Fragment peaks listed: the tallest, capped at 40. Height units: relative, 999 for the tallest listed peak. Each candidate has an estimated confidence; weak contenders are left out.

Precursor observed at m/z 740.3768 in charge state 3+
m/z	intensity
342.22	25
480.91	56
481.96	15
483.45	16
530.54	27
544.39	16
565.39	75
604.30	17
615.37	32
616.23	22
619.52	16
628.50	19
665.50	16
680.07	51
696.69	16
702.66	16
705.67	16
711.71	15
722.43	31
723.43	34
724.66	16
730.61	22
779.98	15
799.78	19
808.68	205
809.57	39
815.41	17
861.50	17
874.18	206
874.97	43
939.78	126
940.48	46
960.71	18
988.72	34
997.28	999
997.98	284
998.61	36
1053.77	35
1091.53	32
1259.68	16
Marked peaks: 480.91 -> y9++; 530.54 -> y10++ +V; 615.37 -> y12++ +GL; 680.07 -> y13++ +E; 808.68 -> y15++ +EQ; 874.18 -> y16++ +M; 939.78 -> y17++ +M; 997.28 -> y18++ +D; 1053.77 -> y19++ +I; 342.22 -> b3 +LID; 1259.68 -> b11
Putative IDs:
  LIDMMEQEGLVGPYVGSKPR (confidence 0.99)
Modified residues: none; Chemical formula: C97H159N25O30S2; Calculated mass: 2218.1126 Da; Error: -1.8 ppm; Share of listed intensity explained: 64%; Backbone bonds with an ion: 9 of 19; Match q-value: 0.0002; Neutral mass: 2218.109 Da

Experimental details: The proteins had been digested by trypsin. The spectra come from LTQ Orbitrap Velos, and fragmentation was by CID. Expect fragment mass errors of up to 0.5 m/z.